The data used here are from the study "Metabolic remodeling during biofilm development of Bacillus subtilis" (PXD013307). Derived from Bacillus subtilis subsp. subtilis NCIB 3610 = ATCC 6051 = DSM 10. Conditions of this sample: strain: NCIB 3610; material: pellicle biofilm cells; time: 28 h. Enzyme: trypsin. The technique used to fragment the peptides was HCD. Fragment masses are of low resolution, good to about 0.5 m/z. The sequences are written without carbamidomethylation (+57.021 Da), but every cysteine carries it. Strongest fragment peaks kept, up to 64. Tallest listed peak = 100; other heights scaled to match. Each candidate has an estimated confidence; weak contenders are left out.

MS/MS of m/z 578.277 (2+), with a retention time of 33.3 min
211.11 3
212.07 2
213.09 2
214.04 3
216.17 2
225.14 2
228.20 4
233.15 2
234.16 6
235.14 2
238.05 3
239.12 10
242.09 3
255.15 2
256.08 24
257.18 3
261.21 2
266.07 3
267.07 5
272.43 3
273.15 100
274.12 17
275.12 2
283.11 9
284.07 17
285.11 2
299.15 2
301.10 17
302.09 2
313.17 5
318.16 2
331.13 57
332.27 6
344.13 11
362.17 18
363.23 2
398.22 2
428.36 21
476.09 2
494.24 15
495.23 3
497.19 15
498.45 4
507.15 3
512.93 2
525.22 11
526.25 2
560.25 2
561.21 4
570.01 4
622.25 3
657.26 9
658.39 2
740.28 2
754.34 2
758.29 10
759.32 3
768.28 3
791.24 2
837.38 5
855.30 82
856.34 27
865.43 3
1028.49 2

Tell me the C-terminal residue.
That is lysine (K).

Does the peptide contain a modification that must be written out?
No modifications to list.

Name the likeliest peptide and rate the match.
NWPTYYPSK [near certain, 99%]

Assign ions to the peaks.
234.16 y2; 331.13 y3; 494.24 y4; 657.26 y5; 758.29 y6; 855.30 y7; 428.36 y7²⁺; 301.10 b2; 398.22 b3; 216.17 y2-H2O; 313.17 y3-H2O; 740.28 y6-H2O; 837.38 y7-H2O; 283.11 b2-H2O; 284.07 b2-NH3; 273.15 a2; 495.23 y4 M+1; 658.39 y5 M+1; 759.32 y6 M+1; 856.34 y7 M+1

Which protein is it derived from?
Probable metal-binding protein YrpE (yrpE, O05410), residues 230 to 238.

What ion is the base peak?
For m/z 273.15, the assignment is a2: the first 2 residues (NW), charge 1+, minus CO.